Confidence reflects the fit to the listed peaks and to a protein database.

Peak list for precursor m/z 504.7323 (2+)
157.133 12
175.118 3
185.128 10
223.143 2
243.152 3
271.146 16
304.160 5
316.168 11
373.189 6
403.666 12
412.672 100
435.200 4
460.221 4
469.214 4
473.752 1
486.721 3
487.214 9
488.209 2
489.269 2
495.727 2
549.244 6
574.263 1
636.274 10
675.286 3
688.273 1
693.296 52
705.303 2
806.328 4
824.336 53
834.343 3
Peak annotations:
| m/z | ion |
|---|---|
| 157.133 | a2 |
| 175.118 | y1 |
| 185.128 | b2 |
| 304.160 | y2 |
| 316.168 | b3 |
| 373.189 | b4 |
| 403.666 | y7-H2O(2+) |
| 412.672 | y7(2+) |
| 435.200 | y3 |
| 460.221 | b5 |
| 469.214 | y8(2+) |
| 495.727 | precursor-H2O(2+) |
| 549.244 | y4 |
| 574.263 | b6 |
| 636.274 | y5 |
| 675.286 | y6-H2O |
| 688.273 | b7-NH3 |
| 693.296 | y6 |
| 705.303 | b7 |
| 806.328 | y7-H2O |
| 824.336 | y7 |
| 834.343 | b8 |
Suggested sequence: ALMGSNMQ(deam)R (0.99)
Elemental formula: C39H69N13O14S2
Error: -2.8 ppm
Intensity explained: 89%
Bond coverage: 8 of 8
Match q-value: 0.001
Observed mass: 1007.450 Da

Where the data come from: The digest was prepared with trypsin. MS2 spectra: CID, acquired on LTQ Orbitrap Velos.